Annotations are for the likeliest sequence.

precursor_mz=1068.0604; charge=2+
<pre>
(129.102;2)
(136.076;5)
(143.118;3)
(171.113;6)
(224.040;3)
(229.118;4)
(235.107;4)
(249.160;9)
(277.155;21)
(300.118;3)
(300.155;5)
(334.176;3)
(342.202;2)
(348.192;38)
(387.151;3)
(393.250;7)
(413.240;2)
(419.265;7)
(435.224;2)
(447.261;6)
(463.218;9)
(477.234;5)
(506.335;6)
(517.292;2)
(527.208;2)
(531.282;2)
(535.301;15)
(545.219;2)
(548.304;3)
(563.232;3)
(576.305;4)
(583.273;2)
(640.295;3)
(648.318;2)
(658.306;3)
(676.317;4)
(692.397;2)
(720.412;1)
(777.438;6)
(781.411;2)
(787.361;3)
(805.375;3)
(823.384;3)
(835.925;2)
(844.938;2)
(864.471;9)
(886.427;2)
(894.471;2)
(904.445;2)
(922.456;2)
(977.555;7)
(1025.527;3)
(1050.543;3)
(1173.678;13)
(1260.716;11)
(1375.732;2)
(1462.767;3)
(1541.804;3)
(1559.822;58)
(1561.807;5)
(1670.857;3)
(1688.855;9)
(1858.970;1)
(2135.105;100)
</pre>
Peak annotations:
y_5	535.301
y_7 +GK	720.412
y_8 +G	777.438
y_9 +S	864.471
y_10 +L	977.555
y_12 +PV	1173.678
y_13 +S	1260.716
y_14 +D	1375.732
y_15 +S	1462.767
y_16 +P	1559.822
y_17 +E	1688.855
y_17^2	844.938
y_18^2 +V	894.471
y_19 +A	1858.970
b_2 +IY	277.155
b_3 +A	348.192
b_4 +V	447.261
b_5 +E	576.305
y_1-H2O	129.102
y_16-H2O	1541.804
y_17-H2O	1670.857
y_17-H2O^2	835.925
a_2	249.160
a_4	419.265
precursor	2135.105
int. AV-CO	143.118
int. AV	171.113
int. VE	229.118
int. YA	235.107
int. PSD	300.118
int. AVE	300.155
int. YAV	334.176
int. PSDS	387.151
int. YAVE	463.218
int. PSDSPV	583.273
Imm-Y	136.076
Top hit: IYAVEPSDSPVLSGGKPGPHK
Chance of being right: 99%
Mods: none | Elemental formula: C96H151N25O30 | Theoretical neutral mass: 2134.1059 Da | Bonds covered: 13 of 20 | Species: Bacillus subtilis | Neutral mass: 2134.106 Da

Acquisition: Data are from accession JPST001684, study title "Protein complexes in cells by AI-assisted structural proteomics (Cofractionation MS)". organism=Bacillus subtilis subsp. subtilis str. 168. The sample: strain: 168. Digestion was done with trypsin. The instrument used was Q Exactive.